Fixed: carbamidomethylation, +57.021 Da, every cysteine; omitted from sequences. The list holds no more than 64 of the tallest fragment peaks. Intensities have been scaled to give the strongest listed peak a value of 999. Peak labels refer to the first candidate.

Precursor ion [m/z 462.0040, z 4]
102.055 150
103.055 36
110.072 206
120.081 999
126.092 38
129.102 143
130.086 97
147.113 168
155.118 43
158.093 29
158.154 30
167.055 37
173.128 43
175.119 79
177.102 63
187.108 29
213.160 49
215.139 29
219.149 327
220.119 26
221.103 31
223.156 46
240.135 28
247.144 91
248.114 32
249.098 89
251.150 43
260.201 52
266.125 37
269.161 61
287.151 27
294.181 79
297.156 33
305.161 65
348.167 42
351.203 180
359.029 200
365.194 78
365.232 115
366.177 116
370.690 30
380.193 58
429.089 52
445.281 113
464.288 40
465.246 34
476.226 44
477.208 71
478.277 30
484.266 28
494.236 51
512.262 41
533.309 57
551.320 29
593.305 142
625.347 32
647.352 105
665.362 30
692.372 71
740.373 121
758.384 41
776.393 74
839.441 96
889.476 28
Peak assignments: 102.06 immonium E | 110.07 immonium H | 120.08 immonium F | 129.10 y1-H2O | 130.09 y1-NH3 | 147.11 y1 | 213.16 internal VL | 219.15 a2 | 223.16 internal HI-CO | 247.14 b2 | 251.15 internal HI | 266.13 internal QH | 294.18 y2 | 351.20 y3 | 365.19 internal VQH | 366.18 internal HID | 464.29 y4 | 465.25 internal HIDV | 478.28 internal VQHI | 494.24 internal QHID | 512.26 internal FVQH | 533.31 y5-H2O | 551.32 y5 | 647.35 y6-H2O | 665.36 y6 | 776.39 y7-H2O | 839.44 b7 | 889.48 y8-H2O
Candidate sequences:
1) VFVQHIDVLENSLGFK (confident, 99%)
Modified residues: none; Calculated monoisotopic mass: 1843.9832 Da; Precursor mass error: +2.0 ppm; Explained intensity: 62%; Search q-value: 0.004; Measured neutral mass: 1843.987 Da; Order not fixed by the main ion series: V1-F2, V3-D7, V8-E10

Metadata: Taxonomy: Rattus norvegicus. Sample conditions: method: nanoLC-MS/MS, data-dependent acquisition, label-free. Proteolysis was carried out with trypsin.